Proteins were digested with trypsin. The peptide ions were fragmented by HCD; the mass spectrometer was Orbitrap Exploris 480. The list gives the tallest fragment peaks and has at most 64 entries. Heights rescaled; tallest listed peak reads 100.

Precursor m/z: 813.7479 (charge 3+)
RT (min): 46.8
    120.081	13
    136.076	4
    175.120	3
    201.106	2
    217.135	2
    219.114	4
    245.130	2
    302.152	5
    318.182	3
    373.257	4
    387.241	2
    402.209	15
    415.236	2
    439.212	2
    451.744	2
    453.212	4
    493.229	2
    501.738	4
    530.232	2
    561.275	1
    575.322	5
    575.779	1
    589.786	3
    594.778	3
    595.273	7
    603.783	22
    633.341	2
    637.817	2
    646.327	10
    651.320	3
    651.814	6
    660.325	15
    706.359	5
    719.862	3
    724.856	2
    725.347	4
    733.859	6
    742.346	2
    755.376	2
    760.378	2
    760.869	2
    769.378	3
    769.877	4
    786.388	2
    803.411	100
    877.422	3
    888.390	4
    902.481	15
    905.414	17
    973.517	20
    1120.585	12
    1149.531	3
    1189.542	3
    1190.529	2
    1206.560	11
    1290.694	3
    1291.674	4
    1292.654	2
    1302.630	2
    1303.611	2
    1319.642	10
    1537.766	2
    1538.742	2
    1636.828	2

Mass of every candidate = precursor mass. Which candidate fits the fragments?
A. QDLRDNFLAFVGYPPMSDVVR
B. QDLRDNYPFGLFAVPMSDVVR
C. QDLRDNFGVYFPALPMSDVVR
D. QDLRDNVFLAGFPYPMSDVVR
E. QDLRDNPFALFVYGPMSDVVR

B, which is QDLRDNYPFGLFAVPMSDVVR. Matched b and y ions by option: 8 for A, 23 for B, 8 for C, 8 for D and 8 for E.

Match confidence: 99%
Matched peaks: F immonium 120.081 | Y immonium 136.076 | y1 175.120 | internal-PF-CO 217.135 | internal-FA 219.114 | internal-PF 245.130 | internal-PFG 302.152 | internal-FGL 318.182 | y3 373.257 | y7²⁺ 402.209 | internal-PFGL 415.236 | y8²⁺ 451.744 | b7²⁺ 453.212 | b8-NH3²⁺ 493.229 | b8²⁺ 501.738 | internal-PMSDV 530.232 | y5 575.322 | b10-H2O²⁺ 594.778 | b10-NH3²⁺ 595.273 | b10²⁺ 603.783 | internal-PFGLFA 633.341 | b11-H2O²⁺ 651.320 | b11-NH3²⁺ 651.814 | b11²⁺ 660.325 | y6 706.359 | b12-H2O²⁺ 724.856 | b12-NH3²⁺ 725.347 | b12²⁺ 733.859 | b6 742.346 | b13-H2O²⁺ 760.378 | b13-NH3²⁺ 760.869 | b13²⁺ 769.378 | b13²⁺ iso1 769.877 | y7-NH3 786.388 | y7 803.411 | a7 877.422 | b7-NH3 888.390 | y8 902.481 | b7 905.414 | y9 973.517 | y10 1120.585 | b9 1149.531 | b10-NH3 1189.542 | b10 1206.560 | y12 1290.694 | b11 1319.642 | b14 1636.828